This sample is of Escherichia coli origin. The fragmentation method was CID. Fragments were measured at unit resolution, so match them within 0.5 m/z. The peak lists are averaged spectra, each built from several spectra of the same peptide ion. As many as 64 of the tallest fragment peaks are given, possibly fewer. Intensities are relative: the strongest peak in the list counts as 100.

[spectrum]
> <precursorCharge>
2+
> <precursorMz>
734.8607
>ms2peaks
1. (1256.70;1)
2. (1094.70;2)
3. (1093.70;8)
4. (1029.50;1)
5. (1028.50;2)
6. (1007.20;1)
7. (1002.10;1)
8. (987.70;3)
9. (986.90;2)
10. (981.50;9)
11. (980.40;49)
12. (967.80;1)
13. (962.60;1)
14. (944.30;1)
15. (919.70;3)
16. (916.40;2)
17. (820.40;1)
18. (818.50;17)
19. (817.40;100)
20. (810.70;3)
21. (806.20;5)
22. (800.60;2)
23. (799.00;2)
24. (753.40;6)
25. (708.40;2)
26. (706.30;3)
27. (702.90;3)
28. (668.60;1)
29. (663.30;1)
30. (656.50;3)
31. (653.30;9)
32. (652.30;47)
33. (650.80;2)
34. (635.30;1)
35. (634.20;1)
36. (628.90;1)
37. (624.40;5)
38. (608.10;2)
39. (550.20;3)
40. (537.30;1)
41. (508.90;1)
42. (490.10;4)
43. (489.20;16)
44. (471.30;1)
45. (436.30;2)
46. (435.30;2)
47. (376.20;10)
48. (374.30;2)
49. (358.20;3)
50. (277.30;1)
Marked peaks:
358.20 → b3-H2O
376.20 → b3
435.30 → y3
489.20 → b4
490.10 → b4 isotope
550.20 → y4
624.40 → a5
652.30 → b5
653.30 → b5 isotope
806.20 → b7
817.40 → y7
818.50 → y7 isotope
980.40 → y8
981.50 → y8 isotope
1093.70 → y9
1094.70 → y9 isotope
Peptide candidates: {"DPYLYPGLDIM(ox)R": 0.99}
Mods: oxidation on M11
Theoretical neutral mass: 1467.7068 Da
Explained intensity: 82%
Bond coverage: 6 of 11
Protein: Probable protein adenylyltransferase Fic (fic, P20605)
Residues: 10-21
Taxon: Escherichia coli
Residues whose order the peaks leave open: D1-Y3, P6-G7, I10-R12